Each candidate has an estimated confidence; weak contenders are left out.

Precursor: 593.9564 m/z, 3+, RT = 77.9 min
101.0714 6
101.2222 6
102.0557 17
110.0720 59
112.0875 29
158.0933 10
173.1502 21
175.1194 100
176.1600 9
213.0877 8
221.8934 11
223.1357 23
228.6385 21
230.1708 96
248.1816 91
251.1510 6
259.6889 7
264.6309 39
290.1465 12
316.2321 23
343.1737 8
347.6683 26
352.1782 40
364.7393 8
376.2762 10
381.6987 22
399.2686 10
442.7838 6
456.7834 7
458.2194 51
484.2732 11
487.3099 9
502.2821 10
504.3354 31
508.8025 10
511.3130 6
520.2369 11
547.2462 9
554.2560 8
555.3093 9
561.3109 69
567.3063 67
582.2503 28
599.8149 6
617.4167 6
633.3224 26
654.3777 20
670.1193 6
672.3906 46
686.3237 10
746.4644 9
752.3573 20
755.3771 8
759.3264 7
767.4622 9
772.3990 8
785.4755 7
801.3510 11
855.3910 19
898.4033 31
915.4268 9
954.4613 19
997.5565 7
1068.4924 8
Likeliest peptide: [+229.1629]-S[+79.9663]GQLGLPDEENRR
Conf.: 0.99
Modifications: a TMT 6/10/11-plex tag on the N-terminus and phosphorylation on S1
Formula: C67[13C]4H120N22[15N]O28P
Theoretical neutral mass: 1778.8515 Da
Precursor error: -2.3 ppm
Share of listed intensity explained: 40%
Bond coverage: 6 of 12
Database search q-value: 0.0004
Protein: Secretogranin-2 (Scg2, Q03517)
Taxon: Mus musculus
Neutral mass: 1778.847 Da
Order not fixed by the main ion series: S1-Q3, L4-G5, P7-D8, N11-R12
Peak assignments:
  101.0714 imm(Q)
  102.0557 imm(E)
  112.0875 imm(R-NH3)
  158.0933 y1-NH3
  175.1194 y1
  223.1357 y3++
  230.1708 intact tag
  343.1737 y5-H2O++
  352.1782 y5++
  458.2194 y7++
  484.2732 b3-H3PO4
  554.2560 a3
  582.2503 b3
  599.8149 y10++
  654.3777 b5-H3PO4
  686.3237 y5-NH3
  752.3573 b5
  767.4622 b6-H3PO4
  801.3510 y6-NH3
  898.4033 y7-NH3
  915.4268 y7

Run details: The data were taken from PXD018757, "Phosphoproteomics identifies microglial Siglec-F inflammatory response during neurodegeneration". Origin (species): Mus musculus. Sample conditions: method: TMT labelled, phosphopeptide enrichment, LC-MS/MS. Proteins were proteolysed with trypsin. Which fragmentation method? HCD.